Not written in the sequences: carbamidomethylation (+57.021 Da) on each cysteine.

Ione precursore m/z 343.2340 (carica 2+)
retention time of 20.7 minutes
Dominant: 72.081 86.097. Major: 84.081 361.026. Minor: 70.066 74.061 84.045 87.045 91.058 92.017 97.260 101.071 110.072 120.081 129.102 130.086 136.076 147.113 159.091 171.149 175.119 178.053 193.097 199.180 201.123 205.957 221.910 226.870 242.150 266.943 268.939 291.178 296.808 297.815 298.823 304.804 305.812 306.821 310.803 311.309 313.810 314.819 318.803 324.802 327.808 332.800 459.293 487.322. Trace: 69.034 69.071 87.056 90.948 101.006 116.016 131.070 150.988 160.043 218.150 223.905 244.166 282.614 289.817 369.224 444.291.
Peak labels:
* 147.113 = y(1) +K
* 487.322 = y(5)
* 244.166 = y(5)++
* 129.102 = y(1)-H2O
* 130.086 = y(1)-NH3
* 171.149 = a(2)
* 242.150 = internal-ALG
* 72.081 = immonium V
* 84.081 = immonium K-NH3
* 86.097 = immonium L/I
Assignment: VVALGVK
ID confidence: 0.65

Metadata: The digesting enzyme was trypsin. For these spectra the fragmentation method was HCD.